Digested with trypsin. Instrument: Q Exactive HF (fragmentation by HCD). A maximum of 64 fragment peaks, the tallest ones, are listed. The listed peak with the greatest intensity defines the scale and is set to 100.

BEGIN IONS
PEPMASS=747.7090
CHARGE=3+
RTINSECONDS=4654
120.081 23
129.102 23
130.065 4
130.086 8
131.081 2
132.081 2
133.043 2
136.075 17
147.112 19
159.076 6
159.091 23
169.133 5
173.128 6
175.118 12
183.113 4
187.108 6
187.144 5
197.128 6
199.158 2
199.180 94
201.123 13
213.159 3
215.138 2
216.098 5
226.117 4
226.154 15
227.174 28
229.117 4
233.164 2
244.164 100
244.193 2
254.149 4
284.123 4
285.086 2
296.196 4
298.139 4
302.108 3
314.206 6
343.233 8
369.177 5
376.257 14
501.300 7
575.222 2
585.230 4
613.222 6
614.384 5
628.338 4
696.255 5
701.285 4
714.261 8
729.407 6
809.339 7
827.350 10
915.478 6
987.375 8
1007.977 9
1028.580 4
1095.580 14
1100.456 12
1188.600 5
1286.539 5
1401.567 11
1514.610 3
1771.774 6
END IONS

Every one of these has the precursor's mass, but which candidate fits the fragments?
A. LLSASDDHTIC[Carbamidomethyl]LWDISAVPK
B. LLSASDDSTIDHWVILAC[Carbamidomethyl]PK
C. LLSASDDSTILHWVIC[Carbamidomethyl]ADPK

(A)
Series b and y, matched ions: 11 for A, 5 for B and 5 for C.

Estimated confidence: 99%
Assigned peaks: y1 147.112, y2 244.164, y3 343.233, y5 501.300, y6 614.384, y7 729.407, y9 1028.580, y10 1188.600, y18(2+) 1007.977, b2 227.174, b3 314.206, y1-H2O 129.102, y1-NH3 130.086, y2-H2O 226.154, b3-H2O 296.196, a2 199.180, int. SA-CO 131.081, int. SA 159.076, int. VP-CO 169.133, int. LS-CO 173.128, int. LS-H2O 183.113, int. TI-CO 187.144, int. VP 197.128, int. LS 201.123, int. TI 215.138, int. DI 229.117, int. C[Carbamidomethyl]LWD 575.222, imm(C(cam)) 133.043, imm(W) 159.091